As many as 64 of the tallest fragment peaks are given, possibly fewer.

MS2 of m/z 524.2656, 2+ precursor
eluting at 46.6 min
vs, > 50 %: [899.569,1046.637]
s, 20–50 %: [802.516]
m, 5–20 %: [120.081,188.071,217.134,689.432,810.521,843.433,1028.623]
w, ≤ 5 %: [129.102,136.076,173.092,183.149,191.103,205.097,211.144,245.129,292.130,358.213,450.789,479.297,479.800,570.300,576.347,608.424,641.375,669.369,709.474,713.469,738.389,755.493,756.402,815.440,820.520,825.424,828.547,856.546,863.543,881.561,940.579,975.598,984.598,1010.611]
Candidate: STRPQVSSW
ID confidence: highly likely, 90%
Other possibilities: none
Molecular formula: C45H70N14O15; Calculated monoisotopic mass: 1046.5145 Da; Intensity explained: 7%; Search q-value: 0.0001; Organism: Homo sapiens; Residues whose order the peaks leave open: S1-Q5
Ions assigned: 205.097 is y1; 292.130 is y2; 570.300 is b5; 669.369 is b6; 756.402 is b7; 843.433 is b8; 738.389 is b7-H2O; 825.424 is b8-H2O; 641.375 is a6; 815.440 is a8
Probable second peptide in the scan: FPLIRKTTA [z=2] - 191.103 is y2; 245.129 is b2; 358.213 is b3; 576.347 is y5; 689.432 is y6; 755.493 is b6; 802.516 is y7; 856.546 is b7; 899.569 is y8

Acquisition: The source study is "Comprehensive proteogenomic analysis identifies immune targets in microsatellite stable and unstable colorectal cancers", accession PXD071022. The sample was prepared from Homo sapiens. Experimental condition: material: primary tumor tissue (colon); clinical group: colorectal adenocarcinoma; extract: HLA class I peptides (W6/32 immunoprecipitation). A protease was not used on the sample before the peptides were measured. The mass spectrometer used for acquisition was Orbitrap Ascend.